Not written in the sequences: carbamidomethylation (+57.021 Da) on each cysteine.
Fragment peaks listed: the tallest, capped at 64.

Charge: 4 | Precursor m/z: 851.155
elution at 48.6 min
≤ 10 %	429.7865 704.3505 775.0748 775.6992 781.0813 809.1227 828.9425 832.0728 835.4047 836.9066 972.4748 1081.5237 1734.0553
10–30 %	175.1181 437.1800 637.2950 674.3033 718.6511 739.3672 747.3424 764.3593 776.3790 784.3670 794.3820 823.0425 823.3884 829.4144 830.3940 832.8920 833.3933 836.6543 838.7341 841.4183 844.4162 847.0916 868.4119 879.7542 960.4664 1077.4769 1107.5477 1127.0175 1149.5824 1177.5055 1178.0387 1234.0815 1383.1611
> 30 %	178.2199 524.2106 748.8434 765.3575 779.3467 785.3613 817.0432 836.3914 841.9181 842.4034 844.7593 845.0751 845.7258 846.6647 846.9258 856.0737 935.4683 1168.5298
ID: THLYFLHYEYEPAADSTDVTLVAQLSM(ox)DR (confidence 99%)
Mods: oxidation on M27 | Formula: C152H225N37O50S | Calculated monoisotopic mass: 3400.5922 Da | Share of listed intensity explained: 47% | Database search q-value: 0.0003
Peak assignments: 175.12 -> y1 +R, 437.18 -> y3 +M(ox)D, 524.21 -> y4 +S, 637.30 -> y5 +L, 765.36 -> y6 +Q, 836.39 -> y7 +A, 935.47 -> y8 +V, 1149.58 -> y10 +TL, 776.38 -> y14 2+, 748.84 -> b11 2+, 832.89 -> b13 2+ +PA, 868.41 -> b14 2+ +A, 1077.48 -> b18 2+, 718.65 -> b18 3+, 1127.02 -> b19 2+ +V, 1177.51 -> b20 2+ +T, 785.36 -> b20 3+, 1234.08 -> b21 2+ +L, 823.04 -> b21 3+, 856.07 -> b22 3+ +V, 879.75 -> b23 3+ +A, 1383.16 -> b24 2+ +Q, 747.34 -> y6-H2O, 1168.53 -> b20-H2O 2+, 846.66 -> p-H2O 4+, 823.39 -> b21 3+ iso1, 833.39 -> b13 2+ iso1, 846.93 -> p-H2O 4+ iso1

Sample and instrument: Sample conditions: run type: standard; material: synthetic tryptic peptide pool. Acquisition: HCD on Orbitrap Fusion ETD. Material: synthetic peptides.